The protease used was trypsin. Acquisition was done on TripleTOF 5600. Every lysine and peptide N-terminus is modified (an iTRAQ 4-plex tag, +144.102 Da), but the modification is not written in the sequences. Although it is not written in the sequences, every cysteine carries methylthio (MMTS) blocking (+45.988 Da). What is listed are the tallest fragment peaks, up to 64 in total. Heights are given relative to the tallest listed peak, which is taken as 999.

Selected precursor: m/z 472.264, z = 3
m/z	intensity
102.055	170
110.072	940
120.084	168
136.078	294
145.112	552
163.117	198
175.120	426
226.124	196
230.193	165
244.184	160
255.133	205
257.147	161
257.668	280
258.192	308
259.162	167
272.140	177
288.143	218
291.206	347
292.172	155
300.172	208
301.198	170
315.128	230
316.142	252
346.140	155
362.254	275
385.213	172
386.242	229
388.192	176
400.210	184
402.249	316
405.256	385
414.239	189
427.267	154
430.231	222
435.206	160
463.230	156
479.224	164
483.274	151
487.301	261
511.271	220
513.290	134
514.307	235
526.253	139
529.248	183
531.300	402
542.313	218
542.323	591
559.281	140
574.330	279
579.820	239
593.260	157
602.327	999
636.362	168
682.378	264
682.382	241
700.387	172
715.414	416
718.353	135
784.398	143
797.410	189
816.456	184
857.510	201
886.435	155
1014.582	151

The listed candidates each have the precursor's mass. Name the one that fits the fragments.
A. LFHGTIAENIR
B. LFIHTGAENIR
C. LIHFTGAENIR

Choose A, LFHGTIAENIR. Matches (b and y ions) = 10 for A, 5 for B and 4 for C.

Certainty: near certain
Peak annotations: y1 (175.120) | y3 (402.249) | y5 (602.327) | y6 (715.414) | y7 (816.456) | b1 (258.192) | b2 (405.256) | b3 (542.323) | b4^2+ (300.172) | b5 (700.387) | y3-NH3 (385.213) | y4-H2O^2+ (257.147) | b5-H2O (682.378) | internal AEN (315.128) | imm(E) (102.055) | imm(H) (110.072)